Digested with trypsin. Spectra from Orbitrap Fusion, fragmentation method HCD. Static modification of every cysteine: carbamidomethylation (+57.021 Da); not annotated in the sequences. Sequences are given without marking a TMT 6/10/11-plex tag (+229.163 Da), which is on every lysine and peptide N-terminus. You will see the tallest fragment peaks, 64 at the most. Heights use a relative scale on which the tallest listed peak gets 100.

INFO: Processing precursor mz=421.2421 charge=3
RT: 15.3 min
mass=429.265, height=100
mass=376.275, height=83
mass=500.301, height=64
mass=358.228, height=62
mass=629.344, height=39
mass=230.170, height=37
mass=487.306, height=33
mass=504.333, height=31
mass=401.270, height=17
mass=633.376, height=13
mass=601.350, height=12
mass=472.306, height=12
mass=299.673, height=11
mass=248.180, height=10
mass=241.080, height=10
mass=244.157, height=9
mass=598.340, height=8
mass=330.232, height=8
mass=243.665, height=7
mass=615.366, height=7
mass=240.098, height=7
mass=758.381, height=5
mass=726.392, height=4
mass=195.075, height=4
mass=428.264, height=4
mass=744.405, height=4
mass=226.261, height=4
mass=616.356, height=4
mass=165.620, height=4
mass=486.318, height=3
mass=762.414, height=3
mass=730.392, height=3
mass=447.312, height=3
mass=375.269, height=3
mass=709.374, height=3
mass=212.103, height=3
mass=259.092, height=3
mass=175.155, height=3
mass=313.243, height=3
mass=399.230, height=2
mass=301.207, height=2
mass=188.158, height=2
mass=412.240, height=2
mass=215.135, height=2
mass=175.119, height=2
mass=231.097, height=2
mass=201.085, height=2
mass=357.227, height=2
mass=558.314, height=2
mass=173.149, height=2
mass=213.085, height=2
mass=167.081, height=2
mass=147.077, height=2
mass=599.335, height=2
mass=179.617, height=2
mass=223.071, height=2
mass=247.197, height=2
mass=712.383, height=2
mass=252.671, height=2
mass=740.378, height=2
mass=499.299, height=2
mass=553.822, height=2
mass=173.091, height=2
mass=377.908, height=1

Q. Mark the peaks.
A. y(1) +K (376.275), y(2) +Q (504.333), y(2)++ (252.671), y(3) +E (633.376), y(4) +E (762.414), b(1) +Q (358.228), b(2) +A (429.265), b(3) +A (500.301), b(4) +E (629.344), b(5) +E (758.381), y(2)-H2O (486.318), y(2)-NH3 (487.306), y(2)-NH3++ (244.157), y(3)-H2O (615.366), y(4)-H2O (744.405), b(2)-NH3 (412.240), b(5)-H2O (740.378), a(1) (330.232), a(2) (401.270), a(3) (472.306), a(4) (601.350), a(5) (730.392), int. AE-CO (173.091), int. AE (201.085), int. EE-CO (231.097), int. EE-H2O (241.080), int. EE (259.092), tag ion (230.170)

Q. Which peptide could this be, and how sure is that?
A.
  QAAEEQK, firm

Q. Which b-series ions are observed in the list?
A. b1, b2, b3, b4 and b5.

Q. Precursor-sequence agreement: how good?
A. We calculate m/z 421.2433, so the error is -2.8 ppm.

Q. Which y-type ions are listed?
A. y1, y2, y3 and y4.